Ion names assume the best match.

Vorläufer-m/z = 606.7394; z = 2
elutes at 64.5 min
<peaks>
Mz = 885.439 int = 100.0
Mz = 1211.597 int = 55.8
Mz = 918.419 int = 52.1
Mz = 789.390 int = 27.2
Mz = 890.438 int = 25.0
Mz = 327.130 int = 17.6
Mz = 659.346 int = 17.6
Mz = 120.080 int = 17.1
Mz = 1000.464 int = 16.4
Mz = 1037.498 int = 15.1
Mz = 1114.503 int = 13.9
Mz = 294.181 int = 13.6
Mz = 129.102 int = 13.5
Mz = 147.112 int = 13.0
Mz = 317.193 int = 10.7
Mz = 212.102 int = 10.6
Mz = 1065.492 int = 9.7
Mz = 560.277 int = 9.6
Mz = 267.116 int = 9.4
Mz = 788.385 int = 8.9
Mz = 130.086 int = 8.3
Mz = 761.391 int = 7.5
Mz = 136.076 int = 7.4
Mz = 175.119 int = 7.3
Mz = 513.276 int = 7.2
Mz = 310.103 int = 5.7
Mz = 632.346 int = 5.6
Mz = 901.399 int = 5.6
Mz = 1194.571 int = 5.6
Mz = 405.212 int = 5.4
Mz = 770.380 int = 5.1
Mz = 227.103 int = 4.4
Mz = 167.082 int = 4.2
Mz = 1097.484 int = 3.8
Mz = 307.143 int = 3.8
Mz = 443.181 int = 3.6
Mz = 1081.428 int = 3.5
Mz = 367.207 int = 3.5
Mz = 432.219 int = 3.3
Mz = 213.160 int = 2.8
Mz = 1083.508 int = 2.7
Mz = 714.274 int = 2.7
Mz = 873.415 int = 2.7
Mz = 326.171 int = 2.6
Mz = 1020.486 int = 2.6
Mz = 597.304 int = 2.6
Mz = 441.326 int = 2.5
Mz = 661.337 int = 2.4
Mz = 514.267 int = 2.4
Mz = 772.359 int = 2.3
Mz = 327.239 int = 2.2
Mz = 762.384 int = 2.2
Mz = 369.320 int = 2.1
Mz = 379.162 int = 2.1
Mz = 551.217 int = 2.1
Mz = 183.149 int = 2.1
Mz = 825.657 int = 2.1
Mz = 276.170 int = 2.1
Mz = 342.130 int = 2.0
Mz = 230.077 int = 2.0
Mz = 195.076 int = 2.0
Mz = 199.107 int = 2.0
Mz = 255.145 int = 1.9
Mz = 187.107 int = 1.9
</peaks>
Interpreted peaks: 147.11: y1 +K; 307.14: y2 +C[Carbamidomethyl]; 551.22: y4 +DE; 714.27: y5 +Y; 1081.43: y8 +YGF; 129.10: y1-H2O; 130.09: y1-NH3; 267.12: a2; 120.08: immonium F; 136.08: immonium Y
Likeliest peptide: MYGFYDEC[Carbamidomethyl]K, 90%
Modifications: carbamidomethylation on C8
Theoretical neutral mass: 1211.4627 Da
Mass error: +1.2 ppm
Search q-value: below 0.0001

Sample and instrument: Sample conditions: organism: Cuerna striata; material: spermatostyles (pooled from several males); extract: SDS-PAGE gel slice, in-gel tryptic digest; fraction: gel slice 4. Protease: trypsin. Spectra were acquired on Orbitrap Fusion Lumos.